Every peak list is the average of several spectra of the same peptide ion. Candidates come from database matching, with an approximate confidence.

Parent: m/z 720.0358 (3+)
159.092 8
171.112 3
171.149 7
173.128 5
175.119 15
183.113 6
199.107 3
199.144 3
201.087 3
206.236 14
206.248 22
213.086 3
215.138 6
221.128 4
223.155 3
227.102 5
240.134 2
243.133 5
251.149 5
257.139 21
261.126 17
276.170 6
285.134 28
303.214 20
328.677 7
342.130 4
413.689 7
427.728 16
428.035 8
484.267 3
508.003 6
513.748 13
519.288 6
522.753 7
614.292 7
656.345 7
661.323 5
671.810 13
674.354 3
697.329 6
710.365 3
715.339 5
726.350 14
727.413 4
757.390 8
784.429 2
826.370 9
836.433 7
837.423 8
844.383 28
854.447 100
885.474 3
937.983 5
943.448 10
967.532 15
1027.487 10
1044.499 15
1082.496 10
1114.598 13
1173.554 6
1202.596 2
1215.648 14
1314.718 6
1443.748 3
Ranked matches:
* HFTVETEVTFLPTHTDRK 0.99
Mods: none
Chemical formula: C97H148N26O30
Explained intensity: 64%
Bond coverage: 14 of 17
Protein's organism: Escherichia coli
Peak annotations:
m/z 171.112: internal PT-CO
m/z 199.107: internal PT
m/z 257.139: a2
m/z 285.134: b2
m/z 303.214: y2
m/z 328.677: y5++
m/z 413.689: b7-H2O++
m/z 427.728: y7++
m/z 484.267: y8++
m/z 513.748: b9-H2O++
m/z 519.288: y4
m/z 522.753: b9++
m/z 614.292: b5
m/z 656.345: y5
m/z 674.354: y17+++
m/z 697.329: b6-H2O
m/z 715.339: b6
m/z 757.390: y6
m/z 826.370: b7-H2O
m/z 836.433: y7-H2O
m/z 837.423: y14++
m/z 844.383: b7
m/z 854.447: y7
m/z 943.448: b8
m/z 967.532: y8
m/z 1044.499: b9
m/z 1114.598: y9
m/z 1173.554: b10-H2O
m/z 1215.648: y10
m/z 1314.718: y11
m/z 1443.748: y12

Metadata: Sample organism: Escherichia coli. MS/MS fragmentation: HCD.